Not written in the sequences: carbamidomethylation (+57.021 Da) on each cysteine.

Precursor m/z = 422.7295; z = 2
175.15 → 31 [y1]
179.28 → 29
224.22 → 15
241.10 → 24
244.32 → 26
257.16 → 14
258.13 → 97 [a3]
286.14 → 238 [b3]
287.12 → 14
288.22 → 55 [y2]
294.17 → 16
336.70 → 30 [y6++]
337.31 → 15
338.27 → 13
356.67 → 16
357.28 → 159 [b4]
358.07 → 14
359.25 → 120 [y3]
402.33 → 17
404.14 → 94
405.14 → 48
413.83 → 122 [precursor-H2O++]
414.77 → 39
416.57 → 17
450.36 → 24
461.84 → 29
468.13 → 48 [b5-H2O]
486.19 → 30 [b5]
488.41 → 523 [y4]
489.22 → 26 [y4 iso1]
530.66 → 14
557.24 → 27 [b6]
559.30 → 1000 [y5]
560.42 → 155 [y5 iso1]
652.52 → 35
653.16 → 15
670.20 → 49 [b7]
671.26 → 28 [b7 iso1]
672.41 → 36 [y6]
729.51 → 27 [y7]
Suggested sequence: DGLAEALR (prob. 80%); or GDLAEALR (prob. 20%)
The evidence is split between these peptides.
Measured neutral mass: 843.444 Da

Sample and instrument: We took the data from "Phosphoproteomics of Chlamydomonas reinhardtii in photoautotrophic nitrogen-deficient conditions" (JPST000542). Conditions of this sample: organism: Chlamydomonas reinhardtii; material: cells; genotype: tar1-1 mutant; medium: photoautotrophic, nitrogen-deficient, air with 5% CO2. Digestion enzyme: trypsin. Instrument: LTQ Orbitrap. Expect fragment mass errors of up to 0.5 m/z.